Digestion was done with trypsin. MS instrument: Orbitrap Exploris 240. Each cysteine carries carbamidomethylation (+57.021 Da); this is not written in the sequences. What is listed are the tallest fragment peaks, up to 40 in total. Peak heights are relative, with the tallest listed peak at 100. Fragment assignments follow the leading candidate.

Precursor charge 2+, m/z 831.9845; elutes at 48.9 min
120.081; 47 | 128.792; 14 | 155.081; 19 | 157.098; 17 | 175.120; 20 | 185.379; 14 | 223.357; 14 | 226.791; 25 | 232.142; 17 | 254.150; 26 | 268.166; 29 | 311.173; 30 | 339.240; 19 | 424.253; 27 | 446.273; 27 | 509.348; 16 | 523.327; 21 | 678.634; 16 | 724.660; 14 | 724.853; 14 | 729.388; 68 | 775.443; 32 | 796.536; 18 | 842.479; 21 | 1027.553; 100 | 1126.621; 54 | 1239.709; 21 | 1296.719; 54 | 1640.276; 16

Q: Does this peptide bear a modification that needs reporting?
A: No, none.

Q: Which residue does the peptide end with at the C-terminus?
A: Arginine (R).

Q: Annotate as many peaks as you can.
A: 175.120 = y1 +R, 232.142 = y2 +G, 446.273 = y4 +TL, 729.388 = y7 +PAD, 842.479 = y8 +I, 1027.553 = y10 +GQ, 1126.621 = y11 +V, 1239.709 = y12 +L, 1296.719 = y13 +G, 775.443 = y16^2 +PGV, 268.166 = b3 +LPG, 424.253 = b5 +VG, 155.081 = internal PG, 157.098 = internal GV, 254.150 = internal PGV, 311.173 = internal PGVG, 523.327 = internal PGVGLV

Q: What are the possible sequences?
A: LPGVGLVGQIPADTLGR
Confidence in the match: 0.99
Runners-up: none

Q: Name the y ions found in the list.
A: y1, y2, y4, y7, y8, y10, y11, y12, y13 and y16.

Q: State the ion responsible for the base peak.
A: The m/z 1027.553 peak is y10, meaning the last 10 residues (GQIPADTLGR), charge 1+.

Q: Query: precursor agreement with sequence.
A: The calculated m/z equals 831.9805; accordingly, the error equals +4.8 ppm.